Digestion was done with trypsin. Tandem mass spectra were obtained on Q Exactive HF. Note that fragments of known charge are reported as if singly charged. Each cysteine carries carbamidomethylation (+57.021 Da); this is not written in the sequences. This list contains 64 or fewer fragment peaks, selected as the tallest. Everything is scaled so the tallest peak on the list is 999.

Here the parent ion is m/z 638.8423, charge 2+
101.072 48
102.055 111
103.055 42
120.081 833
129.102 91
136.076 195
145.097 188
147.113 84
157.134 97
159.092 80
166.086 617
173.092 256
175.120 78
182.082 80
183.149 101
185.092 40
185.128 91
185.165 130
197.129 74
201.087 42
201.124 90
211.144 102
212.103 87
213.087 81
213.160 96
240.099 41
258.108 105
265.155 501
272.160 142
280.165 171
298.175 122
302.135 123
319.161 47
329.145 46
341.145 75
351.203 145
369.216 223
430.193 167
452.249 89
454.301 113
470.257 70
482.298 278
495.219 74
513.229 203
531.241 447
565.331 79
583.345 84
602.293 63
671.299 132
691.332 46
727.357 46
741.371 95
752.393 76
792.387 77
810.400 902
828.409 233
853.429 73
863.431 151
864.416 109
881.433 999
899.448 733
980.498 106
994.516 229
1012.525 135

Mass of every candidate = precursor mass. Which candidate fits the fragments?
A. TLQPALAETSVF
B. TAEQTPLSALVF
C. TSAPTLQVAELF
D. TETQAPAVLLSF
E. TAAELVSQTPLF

The peptide is TAEQTPLSALVF (B). Matched b and y ions per candidate: 3 for A, 10 for B, 1 for C, 2 for D and 2 for E.

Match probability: 99%
Ion assignments: 101.072 = Q immonium, 102.055 = E immonium, 120.081 = F immonium, 145.097 = a2, 157.134 = int(AL-28), 166.086 = y1, 173.092 = b2, 183.149 = int(PL-28), 185.128 = int(AL), 185.165 = int(LV-28), 201.087 = int(AE), 201.124 = int(LS), 211.144 = int(PL), 213.160 = int(LV), 240.099 = int(EQ-18), 258.108 = int(EQ), 265.155 = y2, 272.160 = int(LSA), 280.165 = int(PLS-18), 298.175 = int(PLS), 302.135 = b3, 329.145 = int(AEQ), 369.216 = int(PLSA), 430.193 = b4, 482.298 = int(PLSAL), 513.229 = b5-18, 531.241 = b5, 741.371 = b7, 810.400 = b8-18, 828.409 = b8, 881.433 = b9-18, 899.448 = b9, 994.516 = b10-18, 1012.525 = b10